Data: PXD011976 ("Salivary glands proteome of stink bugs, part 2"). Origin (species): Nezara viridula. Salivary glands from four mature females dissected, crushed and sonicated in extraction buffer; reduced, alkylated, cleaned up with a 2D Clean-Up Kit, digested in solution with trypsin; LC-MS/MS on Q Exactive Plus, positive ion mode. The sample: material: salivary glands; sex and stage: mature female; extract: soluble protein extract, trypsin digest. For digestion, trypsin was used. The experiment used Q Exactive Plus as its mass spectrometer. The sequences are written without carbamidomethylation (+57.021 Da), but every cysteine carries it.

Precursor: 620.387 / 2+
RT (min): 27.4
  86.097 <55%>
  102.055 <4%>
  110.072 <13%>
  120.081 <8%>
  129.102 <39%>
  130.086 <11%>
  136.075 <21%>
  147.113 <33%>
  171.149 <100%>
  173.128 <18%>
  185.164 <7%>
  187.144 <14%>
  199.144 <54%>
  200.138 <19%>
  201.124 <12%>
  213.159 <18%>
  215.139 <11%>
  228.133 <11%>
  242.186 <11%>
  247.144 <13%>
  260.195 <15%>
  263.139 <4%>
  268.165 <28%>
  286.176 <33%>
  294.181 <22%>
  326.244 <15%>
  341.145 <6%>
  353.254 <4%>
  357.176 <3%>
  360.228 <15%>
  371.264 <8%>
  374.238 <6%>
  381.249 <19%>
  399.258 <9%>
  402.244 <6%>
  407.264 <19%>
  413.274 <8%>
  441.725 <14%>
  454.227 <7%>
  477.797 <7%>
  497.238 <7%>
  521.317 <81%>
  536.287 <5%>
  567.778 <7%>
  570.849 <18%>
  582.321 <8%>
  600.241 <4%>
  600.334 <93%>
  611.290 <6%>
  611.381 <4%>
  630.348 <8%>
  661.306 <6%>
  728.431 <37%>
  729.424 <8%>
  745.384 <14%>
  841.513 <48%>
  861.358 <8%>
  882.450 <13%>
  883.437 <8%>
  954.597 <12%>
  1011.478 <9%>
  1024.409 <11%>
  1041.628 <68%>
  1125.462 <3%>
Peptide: VVSILKPENLK
Conf.: secure
Modifications: none
Calculated mass: 1238.7598 Da
Explained intensity: 71%
Backbone bonds with an ion: 9 of 10
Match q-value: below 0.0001
Protein match: Cytosol aminopeptidase domain-containing protein (NEZAVI_LOCUS5219, A0A9P0H0V7)
Position in protein: 297-307
Protein's organism: Nezara viridula
Precursor neutral mass: 1238.759 Da
Order not shown by the fragments: P7-E8
Interpreted peaks: a2 171.149 | y5 600.334 | y9++ 521.317 | y9 1041.628 | immonium L/I 86.097 | b2 199.144 | y7 841.513 | y1-H2O 129.102 | y6 728.431 | b3 286.176 | y1 147.113 | b3-H2O 268.165 | b4-H2O 381.249 | y10++ 570.849 | SI-CO internal 173.128 | y2 260.195 | y8 954.597 | SI internal 201.124 | y2-H2O 242.186 | y1-NH3 130.086 | b4 399.258 | y5-H2O 582.321 | VSIL internal 413.274 | a4 371.264 | PENL internal 454.227 | y8++ 477.797 | y3 374.238 | PEN internal 341.145 | immonium E 102.055 | precursor-H2O++ 611.381
Probable second peptide in the scan: NLEHDLDNLR/2 at m/z 619.81, with b2 228.133 | b3 357.176 | y3 402.244 | y6 745.384 | y8 1011.478